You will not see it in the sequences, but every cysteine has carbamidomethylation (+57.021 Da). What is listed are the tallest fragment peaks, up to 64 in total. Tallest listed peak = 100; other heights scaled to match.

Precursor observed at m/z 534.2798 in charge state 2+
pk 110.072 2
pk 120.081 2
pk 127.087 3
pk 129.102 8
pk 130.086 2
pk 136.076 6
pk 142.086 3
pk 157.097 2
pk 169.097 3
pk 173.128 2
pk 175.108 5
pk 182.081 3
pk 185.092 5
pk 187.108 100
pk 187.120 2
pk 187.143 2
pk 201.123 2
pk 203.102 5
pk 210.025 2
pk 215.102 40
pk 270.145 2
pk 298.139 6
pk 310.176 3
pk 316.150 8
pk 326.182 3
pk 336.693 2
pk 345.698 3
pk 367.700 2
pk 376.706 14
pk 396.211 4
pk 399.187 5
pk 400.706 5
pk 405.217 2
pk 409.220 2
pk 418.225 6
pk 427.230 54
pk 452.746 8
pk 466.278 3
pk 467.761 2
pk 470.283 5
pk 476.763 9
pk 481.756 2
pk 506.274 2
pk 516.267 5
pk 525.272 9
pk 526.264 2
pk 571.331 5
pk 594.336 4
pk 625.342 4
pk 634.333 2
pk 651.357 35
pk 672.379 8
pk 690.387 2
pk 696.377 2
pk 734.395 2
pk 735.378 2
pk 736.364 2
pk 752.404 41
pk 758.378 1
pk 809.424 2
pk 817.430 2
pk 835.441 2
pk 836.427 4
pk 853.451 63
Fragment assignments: y1 = 182.08, y2 = 310.18, y3 = 466.28, y4 = 594.34, y5 = 651.36, y5 2+ = 326.18, y6 = 752.40, y6 2+ = 376.71, y7 = 853.45, y7 2+ = 427.23, y8 2+ = 476.76, b2 = 215.10, b3 = 316.15, b7 = 758.38, y5-NH3 = 634.33, y6-H2O = 734.40, y6-NH3 = 735.38, y6-H2O 2+ = 367.70, y7-H2O = 835.44, y7-NH3 = 836.43, y7-H2O 2+ = 418.23, y8-H2O 2+ = 467.76, b3-H2O = 298.14, b4-H2O = 399.19, a2 = 187.11, prec-H2O 2+ = 525.27, internal VT-CO = 173.13, internal TT-CO = 175.11, internal TT-H2O = 185.09, internal VT = 201.12, internal TT = 203.10, internal GQRK = 470.28, immonium Y = 136.08
Best match: DVTTGQRKY
Assignment confidence: 99%
Chemical formula: C45H74N14O16; Cleavages seen: 8 of 8; Stretches of unproven order: none

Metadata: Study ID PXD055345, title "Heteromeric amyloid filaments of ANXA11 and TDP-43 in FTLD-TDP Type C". The biological source of the sample is Homo sapiens. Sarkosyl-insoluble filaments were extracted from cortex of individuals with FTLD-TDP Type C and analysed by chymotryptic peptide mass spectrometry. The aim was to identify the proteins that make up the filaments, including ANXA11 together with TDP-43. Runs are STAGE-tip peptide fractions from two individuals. Recorded for this sample: material: prefrontal cortex, sarkosyl-insoluble filament extract; clinical group: FTLD-TDP type C; extract: sarkosyl-insoluble, chymotrypsin digest; fraction: 2. The enzyme used for digestion was chymotrypsin. Instrument: Q Exactive Plus, HCD.